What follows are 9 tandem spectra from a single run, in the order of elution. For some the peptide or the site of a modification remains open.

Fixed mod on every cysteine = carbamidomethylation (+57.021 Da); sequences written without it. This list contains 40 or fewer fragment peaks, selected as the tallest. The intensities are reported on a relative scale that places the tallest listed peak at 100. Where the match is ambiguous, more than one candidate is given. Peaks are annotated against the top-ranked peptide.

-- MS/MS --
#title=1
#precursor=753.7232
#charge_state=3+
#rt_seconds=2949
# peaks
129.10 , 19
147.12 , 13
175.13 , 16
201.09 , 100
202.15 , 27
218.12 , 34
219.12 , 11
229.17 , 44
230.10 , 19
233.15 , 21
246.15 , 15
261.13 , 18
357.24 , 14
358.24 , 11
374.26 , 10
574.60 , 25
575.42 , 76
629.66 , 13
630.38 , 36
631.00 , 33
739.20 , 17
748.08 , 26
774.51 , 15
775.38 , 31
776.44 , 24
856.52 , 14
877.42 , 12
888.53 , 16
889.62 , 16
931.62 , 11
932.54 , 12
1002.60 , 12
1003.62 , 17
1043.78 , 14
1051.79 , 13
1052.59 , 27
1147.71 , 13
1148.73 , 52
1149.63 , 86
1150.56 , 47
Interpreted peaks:
175.13  y1 +R
877.42  y7
631.00  y16^3+
1002.60  y17^2+ +L
357.24  b9^3+
856.52  b15^2+
748.08  parent-H2O^3+
Shortlist:
1. RVLETGQREELAPMTPFER (fairly confident)
Modified residues: none
Calculated monoisotopic mass: 2258.1478 Da
Cleavages seen: 6 of 18
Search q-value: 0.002
Measured neutral mass: 2258.148 Da

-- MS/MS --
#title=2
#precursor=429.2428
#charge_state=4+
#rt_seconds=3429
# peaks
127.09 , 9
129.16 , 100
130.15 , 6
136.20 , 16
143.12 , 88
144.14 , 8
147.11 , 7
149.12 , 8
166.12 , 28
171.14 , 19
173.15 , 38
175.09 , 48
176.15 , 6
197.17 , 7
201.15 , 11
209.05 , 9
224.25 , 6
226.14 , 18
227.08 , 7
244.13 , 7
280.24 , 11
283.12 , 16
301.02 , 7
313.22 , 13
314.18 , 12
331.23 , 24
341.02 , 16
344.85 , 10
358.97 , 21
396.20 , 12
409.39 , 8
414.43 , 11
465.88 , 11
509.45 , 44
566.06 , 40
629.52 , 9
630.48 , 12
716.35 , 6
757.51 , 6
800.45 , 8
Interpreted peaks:
175.09  y1 +R
331.23  y2 +R
166.12  y2^2+
280.24  y4^2+ +LD
344.85  y5^2+ +E
409.39  y6^2+ +E
465.88  y7^2+ +L
509.45  y8^2+ +S
566.06  y9^2+ +L
716.35  y12^2+ +GDK
171.14  b2 +GL
800.45  y6-NH3
143.12  a2
313.22  y2-H2O or a4
341.02  b4 or b7-NH3^2+
Shortlist:
1. GLIGDKLSLEELDRR (confident)
Modified residues: none
Calculated monoisotopic mass: 1712.9421 Da
Cleavages seen: 10 of 14
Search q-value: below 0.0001
Measured neutral mass: 1712.942 Da

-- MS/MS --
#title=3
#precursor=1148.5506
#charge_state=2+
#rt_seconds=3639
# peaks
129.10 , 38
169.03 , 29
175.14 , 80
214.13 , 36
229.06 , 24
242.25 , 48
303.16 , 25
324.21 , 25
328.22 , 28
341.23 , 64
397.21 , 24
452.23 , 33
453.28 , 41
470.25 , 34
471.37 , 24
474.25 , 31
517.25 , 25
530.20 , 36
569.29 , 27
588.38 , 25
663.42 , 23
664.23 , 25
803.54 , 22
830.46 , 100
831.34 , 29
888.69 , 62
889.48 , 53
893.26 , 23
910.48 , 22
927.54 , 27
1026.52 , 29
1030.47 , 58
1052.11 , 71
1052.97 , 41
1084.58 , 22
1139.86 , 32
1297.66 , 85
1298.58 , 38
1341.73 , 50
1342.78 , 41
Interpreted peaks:
175.14  y1 +R
303.16  y3 +AG
830.46  y8
1030.47  y10 +AE
1297.66  y13 +PAV
1084.58  y21^2+
242.25  b2 +QL
341.23  b3 +V
470.25  b4 +E
569.29  b5 +V
324.21  b3-NH3
452.23  b4-H2O
453.28  b4-NH3
214.13  a2
1139.86  parent-H2O^2+
831.34  y8 iso1
1298.58  y13 iso1
Shortlist:
1. QLVEVEGEDPAVAEPEATEAGR (fairly confident)
Modified residues: none
Calculated monoisotopic mass: 2295.0866 Da
Cleavages seen: 10 of 21
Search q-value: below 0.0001
Measured neutral mass: 2295.087 Da

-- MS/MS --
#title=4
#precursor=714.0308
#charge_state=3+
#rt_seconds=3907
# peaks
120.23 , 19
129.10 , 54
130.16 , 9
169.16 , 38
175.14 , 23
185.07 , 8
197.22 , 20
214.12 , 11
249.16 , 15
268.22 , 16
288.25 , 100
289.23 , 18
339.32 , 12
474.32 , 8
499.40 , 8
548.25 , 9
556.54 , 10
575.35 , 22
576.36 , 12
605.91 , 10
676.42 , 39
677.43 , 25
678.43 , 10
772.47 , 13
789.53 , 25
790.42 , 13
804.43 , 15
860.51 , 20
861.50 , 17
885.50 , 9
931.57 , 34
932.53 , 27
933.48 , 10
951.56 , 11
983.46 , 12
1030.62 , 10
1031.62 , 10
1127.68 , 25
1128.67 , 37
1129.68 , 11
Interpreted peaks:
175.14  y1 +R
288.25  y2 +L
474.32  y4 +AD
575.35  y5 +T
676.42  y6 +T
789.53  y7 +L
860.51  y8 +A
931.57  y9 +A
1030.62  y10 +V
1127.68  y11 +P
885.50  b8
983.46  b19^2+
772.47  y7-NH3
120.23  F immonium
790.42  y7 iso1
Shortlist:
1. IGFM[+15.9949]M[+15.9949]SDAKPVAALTTADLR (confident)
Modified residues: oxidation on M4 and oxidation on M5
Calculated monoisotopic mass: 2139.0704 Da
Cleavages seen: 11 of 19
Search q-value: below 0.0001
Measured neutral mass: 2139.071 Da

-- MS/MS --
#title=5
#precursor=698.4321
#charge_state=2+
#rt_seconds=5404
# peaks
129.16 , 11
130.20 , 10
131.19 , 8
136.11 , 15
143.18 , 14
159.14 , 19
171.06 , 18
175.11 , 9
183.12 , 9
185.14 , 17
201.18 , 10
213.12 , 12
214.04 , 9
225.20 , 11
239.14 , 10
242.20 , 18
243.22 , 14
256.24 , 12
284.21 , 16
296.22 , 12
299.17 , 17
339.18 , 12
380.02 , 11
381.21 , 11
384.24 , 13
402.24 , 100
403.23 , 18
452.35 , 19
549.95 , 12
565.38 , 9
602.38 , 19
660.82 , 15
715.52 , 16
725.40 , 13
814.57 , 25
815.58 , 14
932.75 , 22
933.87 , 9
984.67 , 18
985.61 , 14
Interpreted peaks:
402.24  y4
602.38  y6 +TV
715.52  y7 +L
814.57  y8 +V
984.67  y10 +GI
171.06  b2 +GL
284.21  b3 +L
129.16  y1-H2O
201.18  y2-NH3
452.35  b5-NH3
565.38  b6-NH3
143.18  a2
256.24  a3
384.24  a4 or y4-H2O
403.23  y4 iso1
815.58  y8 iso1
985.61  y10 iso1
Shortlist:
1. GLLQGIVLTVPSAK (confident)
Modified residues: none
Calculated monoisotopic mass: 1394.8497 Da
Cleavages seen: 7 of 13
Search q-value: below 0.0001
Measured neutral mass: 1394.850 Da

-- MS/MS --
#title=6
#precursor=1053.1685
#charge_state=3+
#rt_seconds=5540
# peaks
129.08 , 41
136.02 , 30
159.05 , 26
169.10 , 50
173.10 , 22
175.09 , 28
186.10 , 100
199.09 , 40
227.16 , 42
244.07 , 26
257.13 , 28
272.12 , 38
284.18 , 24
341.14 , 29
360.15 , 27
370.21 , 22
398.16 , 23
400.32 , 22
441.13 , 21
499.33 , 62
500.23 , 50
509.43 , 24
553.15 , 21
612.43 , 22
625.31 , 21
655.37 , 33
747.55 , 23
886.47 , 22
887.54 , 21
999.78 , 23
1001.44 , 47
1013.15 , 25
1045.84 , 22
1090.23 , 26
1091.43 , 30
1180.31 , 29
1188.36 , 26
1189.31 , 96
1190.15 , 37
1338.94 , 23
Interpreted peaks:
175.09  y1 +R
272.12  y2 +P
400.32  y3 +Q
655.37  y6 +PSA
886.47  y8 +CA
1001.44  y9 +D
1090.23  y21^2+
1188.36  y23^2+ +PV
186.10  b2 +GQ
257.13  b3 +A
129.08  b3^2+
169.10  b2-NH3
159.05  W immonium
Shortlist:
1. GQAPEGGWPVIAWAHGTVGLGDDCAPSAQPR (fairly confident)
Modified residues: only the fixed ones
Calculated monoisotopic mass: 3156.4836 Da
Cleavages seen: 10 of 30
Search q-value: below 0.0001
Measured neutral mass: 3156.484 Da

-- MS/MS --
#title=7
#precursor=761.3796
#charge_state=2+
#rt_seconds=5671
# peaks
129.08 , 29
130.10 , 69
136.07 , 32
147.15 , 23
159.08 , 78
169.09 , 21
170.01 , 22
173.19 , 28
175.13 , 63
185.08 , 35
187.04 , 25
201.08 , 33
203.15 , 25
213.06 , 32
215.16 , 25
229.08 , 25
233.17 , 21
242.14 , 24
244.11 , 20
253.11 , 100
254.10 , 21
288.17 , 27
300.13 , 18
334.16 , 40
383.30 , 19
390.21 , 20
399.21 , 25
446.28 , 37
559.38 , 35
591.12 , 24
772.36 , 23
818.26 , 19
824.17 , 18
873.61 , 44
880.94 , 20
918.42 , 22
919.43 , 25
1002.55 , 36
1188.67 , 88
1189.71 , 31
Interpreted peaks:
175.13  y1 +R
288.17  y2 +L
446.28  y4 +GT
559.38  y5 +L
772.36  y7 +NV
873.61  y8 +T
1002.55  y9 +E
1188.67  y10 +W
334.16  b2 +WM[+15.9949]
1189.71  y10 iso1
Shortlist:
1. WM[+15.9949]WETNVLGTLR (confident)
Modified residues: oxidation on M2
Calculated monoisotopic mass: 1520.7446 Da
Cleavages seen: 8 of 11
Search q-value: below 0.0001
Measured neutral mass: 1520.745 Da

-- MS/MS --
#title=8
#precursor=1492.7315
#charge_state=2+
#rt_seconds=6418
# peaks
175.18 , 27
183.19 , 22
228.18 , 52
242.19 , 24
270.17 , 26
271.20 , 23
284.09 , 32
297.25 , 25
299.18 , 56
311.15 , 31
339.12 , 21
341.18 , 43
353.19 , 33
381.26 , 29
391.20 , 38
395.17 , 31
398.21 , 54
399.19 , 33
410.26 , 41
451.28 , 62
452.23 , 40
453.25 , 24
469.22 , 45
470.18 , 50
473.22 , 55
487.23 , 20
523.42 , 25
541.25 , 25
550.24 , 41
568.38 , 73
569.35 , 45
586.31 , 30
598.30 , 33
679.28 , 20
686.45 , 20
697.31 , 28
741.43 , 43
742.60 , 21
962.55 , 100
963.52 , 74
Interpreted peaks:
391.20  y3 +LMK
962.55  y8
228.18  b3 +AGV
299.18  b4 +A
487.23  b6 +ST
586.31  b7 +V
469.22  b6-H2O
568.38  b7-H2O
697.31  b8-NH3
686.45  a8
963.52  y8 iso1
Shortlist:
1. AGVASTVQPADGEVPEGDNLDPLFDVLMK (tentative)
Measured neutral mass: 2983.448 Da

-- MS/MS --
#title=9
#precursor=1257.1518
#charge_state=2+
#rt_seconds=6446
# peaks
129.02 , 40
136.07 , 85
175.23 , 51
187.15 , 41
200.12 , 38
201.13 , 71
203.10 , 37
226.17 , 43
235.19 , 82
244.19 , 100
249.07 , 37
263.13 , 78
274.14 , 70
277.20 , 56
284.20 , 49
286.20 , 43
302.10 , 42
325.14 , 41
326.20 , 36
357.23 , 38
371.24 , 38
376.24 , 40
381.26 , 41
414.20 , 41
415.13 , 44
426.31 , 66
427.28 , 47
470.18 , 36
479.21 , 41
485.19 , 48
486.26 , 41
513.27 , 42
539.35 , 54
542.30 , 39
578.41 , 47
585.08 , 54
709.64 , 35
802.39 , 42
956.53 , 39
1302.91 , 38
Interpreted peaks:
244.19  y2 +PK
357.23  y3 +I
263.13  b2 +YV
426.31  b3 +Y
539.35  b4 +L
226.17  y2-H2O
235.19  a2
Shortlist:
1. YVYLSDVLPTAWQSVAYAEIPK (fairly confident)
Modified residues: none
Calculated monoisotopic mass: 2512.2890 Da
Cleavages seen: 5 of 21
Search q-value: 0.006
Measured neutral mass: 2512.289 Da

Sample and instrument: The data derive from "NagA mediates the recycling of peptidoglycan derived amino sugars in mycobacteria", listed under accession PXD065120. Species: Mycolicibacterium smegmatis. Sample details: material: whole cells; medium: Middlebrook 7H9; time: mid-exponential phase (OD600 0.8); genotype: wild type. Digestion was done with trypsin. The instrument in this experiment was Orbitrap Fusion. Fragments were measured at unit resolution, so match them within 0.5 m/z.